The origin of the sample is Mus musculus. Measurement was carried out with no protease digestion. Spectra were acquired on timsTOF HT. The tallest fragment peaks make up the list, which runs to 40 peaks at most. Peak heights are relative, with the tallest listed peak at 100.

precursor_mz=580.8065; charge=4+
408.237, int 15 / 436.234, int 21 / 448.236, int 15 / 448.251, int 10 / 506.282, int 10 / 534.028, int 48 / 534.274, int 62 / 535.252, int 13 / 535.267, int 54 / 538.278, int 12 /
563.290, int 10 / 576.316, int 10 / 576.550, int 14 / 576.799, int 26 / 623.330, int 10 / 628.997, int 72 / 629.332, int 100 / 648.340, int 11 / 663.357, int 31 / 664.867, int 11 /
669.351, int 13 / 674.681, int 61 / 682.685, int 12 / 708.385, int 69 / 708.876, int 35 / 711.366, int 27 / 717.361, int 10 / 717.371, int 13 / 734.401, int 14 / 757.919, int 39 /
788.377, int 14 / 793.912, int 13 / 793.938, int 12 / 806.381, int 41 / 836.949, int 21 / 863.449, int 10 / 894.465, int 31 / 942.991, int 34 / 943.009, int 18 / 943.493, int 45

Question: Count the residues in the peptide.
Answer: Number of residues: 20.

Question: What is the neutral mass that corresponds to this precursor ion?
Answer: 2319.197 Da [(m/z − 1.00728) × 4].

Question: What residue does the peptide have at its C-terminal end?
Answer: Serine (S)

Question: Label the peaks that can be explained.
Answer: y3 +WRS (448.236), y4 +S (535.267), y5 +K (663.357), y6 +A (734.401), y10²⁺ (664.867), y11²⁺ +S (708.385), y12²⁺ +V (757.919), y14²⁺ +SA (836.949), y15²⁺ +D (894.465), y16²⁺ +P (942.991), y16³⁺ (628.997), y17³⁺ +H (674.681), y18³⁺ +Q (717.371), y18⁴⁺ (538.278), b4 (436.234), b8 (806.381), b12²⁺ (648.340), b14²⁺ +YK (793.912), b8-H2O (788.377), a4 (408.237), precursor-NH3⁴⁺ (576.550), precursor-NH3⁴⁺+i (576.799), y16³⁺+i (629.332), y16²⁺+i (943.493)

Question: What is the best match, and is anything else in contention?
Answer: GIQHPDSAVSFRYKAKSWRS
Confidence: 99%